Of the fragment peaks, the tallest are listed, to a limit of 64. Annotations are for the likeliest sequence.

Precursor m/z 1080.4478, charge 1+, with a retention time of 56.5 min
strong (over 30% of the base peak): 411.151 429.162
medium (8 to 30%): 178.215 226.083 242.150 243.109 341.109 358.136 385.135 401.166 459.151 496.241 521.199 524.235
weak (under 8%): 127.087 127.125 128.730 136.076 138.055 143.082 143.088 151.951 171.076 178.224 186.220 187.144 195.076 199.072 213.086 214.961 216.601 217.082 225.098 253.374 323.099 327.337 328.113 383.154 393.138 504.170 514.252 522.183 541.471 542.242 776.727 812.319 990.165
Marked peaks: y3 +NDY at 411.151, b2 +(-17.03)-QT at 213.086, b3 +D at 328.113, b4 +T at 429.162, b5 +L at 542.242, y3-H2O at 393.138, y4-H2O at 521.199, y4-NH3 at 522.183, b5-H2O at 524.235, a4 at 401.166, a5 at 514.252, TD-H2O internal at 199.072, TD internal at 217.082, LQ internal at 242.150, QN internal at 243.109, QND internal at 358.136, imm Y at 136.076
Putative peptide: (-17.03)-QTDTLQNDY
Reliability: very high
Close rivals: n/a
Formula: C45H65N11O20
Intensity explained: 61%
Backbone bonds with an ion: 5 of 8
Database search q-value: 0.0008
From protein: Protein C-ets-1 (ETS1, P14921)
Position in protein: 215-223
Neutral mass: 1079.441 Da
Order taken from the database: Q1-T2, N7-Y9

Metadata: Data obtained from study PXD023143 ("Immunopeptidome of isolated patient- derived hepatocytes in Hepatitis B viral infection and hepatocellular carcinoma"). The sample comes from Homo sapiens. Take into account that no protease digestion was applied to these peptides. Fragmentation was carried out by HCD, with Orbitrap Fusion Lumos as the instrument.